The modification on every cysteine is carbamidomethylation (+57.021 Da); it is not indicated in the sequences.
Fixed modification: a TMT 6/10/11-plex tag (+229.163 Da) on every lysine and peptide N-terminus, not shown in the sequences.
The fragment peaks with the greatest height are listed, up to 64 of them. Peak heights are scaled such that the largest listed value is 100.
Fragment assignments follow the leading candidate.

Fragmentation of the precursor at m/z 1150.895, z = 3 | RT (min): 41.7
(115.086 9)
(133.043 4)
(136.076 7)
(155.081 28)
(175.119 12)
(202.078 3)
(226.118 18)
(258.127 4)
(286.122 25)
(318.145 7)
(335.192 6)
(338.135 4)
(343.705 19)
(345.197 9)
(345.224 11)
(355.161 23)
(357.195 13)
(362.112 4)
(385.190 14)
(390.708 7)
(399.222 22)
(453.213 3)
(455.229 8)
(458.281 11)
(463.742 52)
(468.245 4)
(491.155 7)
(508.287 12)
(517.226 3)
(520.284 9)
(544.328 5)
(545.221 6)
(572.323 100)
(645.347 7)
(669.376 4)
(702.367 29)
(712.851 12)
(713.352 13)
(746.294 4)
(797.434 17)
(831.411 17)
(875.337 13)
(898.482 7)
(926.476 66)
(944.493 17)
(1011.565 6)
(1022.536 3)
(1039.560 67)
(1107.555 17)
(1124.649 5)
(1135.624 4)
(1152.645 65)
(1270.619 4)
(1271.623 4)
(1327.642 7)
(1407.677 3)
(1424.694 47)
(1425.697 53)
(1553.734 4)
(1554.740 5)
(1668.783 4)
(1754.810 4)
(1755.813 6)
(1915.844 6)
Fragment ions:
mz,ion
133.043,C(cam) immonium
136.076,Y immonium
155.081,int(PG)
175.119,y1
226.118,int(PQ)
286.122,int(PGM)
318.145,int(PGY)
345.197,b1
345.224,y3
355.161,int(PQE)
362.112,int(CSN)
385.190,int(PGMV)
458.281,b2
463.742,y8-H2O(2+)
468.245,int(PQEL)
491.155,int(CSNE)
508.287,y4
544.328,a3
545.221,int(PGMVC)
572.323,b3
645.347,y5
669.376,b4
702.367,y6
712.851,y12(2+)
713.352,y12(2+)+i
797.434,b5
831.411,y7
898.482,a6
926.476,b6
944.493,y8
1011.565,a7
1022.536,b7-NH3
1039.560,b7
1107.555,y9
1124.649,a8
1135.624,b8-NH3
1152.645,b8
1270.619,y10
1271.623,y10+i
1327.642,y11
1407.677,y12-NH3
1424.694,y12
1425.697,y12+i
1553.734,y13
1554.740,y13+i
1754.810,y15
1755.813,y15+i
Putative peptide: DLNPQELLPGMVCSNEPGYYLEGHYGIR (confident)
Modifications: only the fixed ones | Backbone bonds with an ion: 21 of 27 | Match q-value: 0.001 | From protein: Aminopeptidase P family protein (EU348_03315, A0A411DIP1) | Position in protein: 485-512 | Residues whose order the peaks leave open: P9-C13, S14-N15, G26-I27

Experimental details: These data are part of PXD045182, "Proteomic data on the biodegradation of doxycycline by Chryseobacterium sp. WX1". Material from Chryseobacterium sp. P567 was analysed. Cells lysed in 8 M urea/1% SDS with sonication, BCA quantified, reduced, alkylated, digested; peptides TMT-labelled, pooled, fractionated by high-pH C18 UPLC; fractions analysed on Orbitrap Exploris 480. Sample details: strain: WX1; material: cells; time: 24 h; medium: doxycycline degradation medium. Proteins were digested with trypsin. Precursors were fragmented using HCD; instrument: Orbitrap Exploris 480.